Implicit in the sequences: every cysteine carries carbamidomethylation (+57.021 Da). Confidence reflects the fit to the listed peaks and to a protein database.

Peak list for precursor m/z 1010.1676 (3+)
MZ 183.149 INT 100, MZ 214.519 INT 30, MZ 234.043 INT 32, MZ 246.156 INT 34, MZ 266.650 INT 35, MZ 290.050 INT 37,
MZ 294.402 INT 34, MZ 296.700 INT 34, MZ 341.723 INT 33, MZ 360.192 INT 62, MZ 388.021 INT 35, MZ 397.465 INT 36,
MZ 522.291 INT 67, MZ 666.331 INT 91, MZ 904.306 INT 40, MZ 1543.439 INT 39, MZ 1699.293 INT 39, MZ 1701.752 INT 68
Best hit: (pyro)-QSLPIYVAPYVIGDYGEGAVMGVPAHDAR
Chance of being right: 60%
Other contenders: anything else [40%]
Measured neutral mass: 3027.481 Da
Assigned peaks: 246.156 = y2 | 360.192 = internal PYV | 522.291 = b5 | 666.331 = y6 | 1701.752 = y17

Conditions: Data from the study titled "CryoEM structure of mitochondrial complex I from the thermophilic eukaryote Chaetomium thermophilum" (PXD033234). The sample was prepared from Thermochaetoides thermophila. Recorded for this sample: material: purified mitochondrial complex I. Proteins were cut into peptides with trypsin. The measurements used Orbitrap Fusion Lumos as the mass spectrometer and HCD for fragmentation.